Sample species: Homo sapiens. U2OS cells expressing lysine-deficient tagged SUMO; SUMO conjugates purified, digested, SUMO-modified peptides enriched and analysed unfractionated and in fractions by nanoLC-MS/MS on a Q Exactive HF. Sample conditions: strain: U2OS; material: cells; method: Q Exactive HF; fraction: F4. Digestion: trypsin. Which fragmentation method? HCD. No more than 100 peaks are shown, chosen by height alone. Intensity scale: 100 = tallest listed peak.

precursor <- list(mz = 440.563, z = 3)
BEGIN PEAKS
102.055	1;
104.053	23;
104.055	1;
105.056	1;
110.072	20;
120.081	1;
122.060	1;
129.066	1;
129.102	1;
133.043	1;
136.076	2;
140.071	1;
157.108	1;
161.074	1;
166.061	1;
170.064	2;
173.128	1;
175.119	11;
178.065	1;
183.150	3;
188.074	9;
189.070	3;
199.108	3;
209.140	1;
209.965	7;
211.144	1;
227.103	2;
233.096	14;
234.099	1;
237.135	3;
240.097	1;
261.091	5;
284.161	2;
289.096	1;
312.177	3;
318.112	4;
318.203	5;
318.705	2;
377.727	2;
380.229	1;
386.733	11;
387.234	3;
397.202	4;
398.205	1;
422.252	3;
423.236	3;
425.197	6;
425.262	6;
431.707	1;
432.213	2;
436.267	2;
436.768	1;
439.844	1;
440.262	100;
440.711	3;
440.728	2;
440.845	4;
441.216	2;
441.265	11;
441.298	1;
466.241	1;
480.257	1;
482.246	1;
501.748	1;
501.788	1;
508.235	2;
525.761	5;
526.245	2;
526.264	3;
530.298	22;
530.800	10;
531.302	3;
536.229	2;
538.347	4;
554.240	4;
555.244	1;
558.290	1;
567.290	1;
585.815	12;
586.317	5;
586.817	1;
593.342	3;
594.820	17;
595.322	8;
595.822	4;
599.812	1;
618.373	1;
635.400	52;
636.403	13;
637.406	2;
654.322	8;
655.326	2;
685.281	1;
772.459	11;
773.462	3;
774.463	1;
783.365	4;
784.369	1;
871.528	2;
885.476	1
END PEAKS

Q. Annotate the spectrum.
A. [(175.119, "y1 +R"), (312.177, "y2 +H"), (425.262, "y3 +L"), (538.347, "y4 +I"), (635.400, "y5 +P"), (318.203, "y5^2"), (772.459, "y6 +H"), (386.733, "y6^2"), (871.528, "y7 +V"), (436.267, "y7^2"), (501.788, "y8^2 +M"), (530.298, "y9^2 +G"), (594.820, "y10^2 +E"), (261.091, "b2 +ME"), (318.112, "b3 +G"), (685.281, "b6 +MVH"), (157.108, "y1-H2O"), (618.373, "y5-NH3"), (585.815, "y10-H2O^2"), (233.096, "a2"), (161.074, "int(GM-CO)"), (183.150, "int(PI-CO)"), (189.070, "int(GM)"), (209.140, "int(VH-CO)"), (211.144, "int(PI)"), (237.135, "int(VH)"), (425.197, "int(GMVH)"), (102.055, "E immonium"), (104.053, "M immonium"), (110.072, "H immonium"), (105.056, "M immonium M+1"), (234.099, "a2 M+1"), (318.705, "y5^2 M+1"), (387.234, "y6^2 M+1"), (436.768, "y7^2 M+1"), (530.800, "y9^2 M+1"), (531.302, "y9^2 M+2"), (586.317, "y10-H2O^2 M+1"), (586.817, "y10-H2O^2 M+2"), (595.322, "y10^2 M+1"), (595.822, "y10^2 M+2"), (636.403, "y5 M+1"), (637.406, "y5 M+2"), (773.462, "y6 M+1"), (774.463, "y6 M+2")]

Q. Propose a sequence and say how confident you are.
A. MEGMVHPILHR - secure

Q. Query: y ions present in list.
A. y1, y2, y3, y4, y5, y6, y7, y8, y9 and y10.

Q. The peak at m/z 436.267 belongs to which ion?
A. m/z 436.267 is y7^2: the last 7 residues (VHPILHR), charge 2+.